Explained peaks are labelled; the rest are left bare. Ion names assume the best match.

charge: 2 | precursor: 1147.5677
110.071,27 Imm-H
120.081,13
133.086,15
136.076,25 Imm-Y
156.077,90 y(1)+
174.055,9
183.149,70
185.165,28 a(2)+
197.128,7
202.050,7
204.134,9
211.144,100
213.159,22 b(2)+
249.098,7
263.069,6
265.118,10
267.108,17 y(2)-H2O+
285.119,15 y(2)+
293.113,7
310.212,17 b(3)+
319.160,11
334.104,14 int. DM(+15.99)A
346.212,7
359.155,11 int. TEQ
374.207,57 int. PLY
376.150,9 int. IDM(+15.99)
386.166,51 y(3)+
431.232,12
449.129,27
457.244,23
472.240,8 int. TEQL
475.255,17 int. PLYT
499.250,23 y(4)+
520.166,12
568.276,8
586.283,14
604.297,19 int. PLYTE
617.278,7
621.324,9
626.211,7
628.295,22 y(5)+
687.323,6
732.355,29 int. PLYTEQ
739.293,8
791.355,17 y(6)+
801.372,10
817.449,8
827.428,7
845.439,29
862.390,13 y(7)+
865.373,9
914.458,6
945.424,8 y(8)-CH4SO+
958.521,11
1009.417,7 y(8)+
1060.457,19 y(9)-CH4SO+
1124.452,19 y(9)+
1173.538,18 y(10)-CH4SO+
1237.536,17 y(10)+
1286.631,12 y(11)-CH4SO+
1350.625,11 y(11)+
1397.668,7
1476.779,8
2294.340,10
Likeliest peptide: IVPLYTEQLIDM(+15.99)AYEITEH
Match confidence: 0.99
Elemental formula: C104H160N22O34S
Precursor error: +0.9 ppm
Explained intensity: 55%
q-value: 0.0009
Neutral mass: 2293.121 Da

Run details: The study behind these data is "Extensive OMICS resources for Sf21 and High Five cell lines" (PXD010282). The study covers Spodoptera frugiperda and Trichoplusia ni. Sample details: strain: Sf21; material: cells; extract: tryptic peptides, high pH reversed-phase prefractionated; method: MaxQuant Andromeda peak list, HCD FTMS. Protein digestion was performed with trypsin. Fragment m/z values are singly charged equivalents where a charge could be assigned, and as recorded otherwise.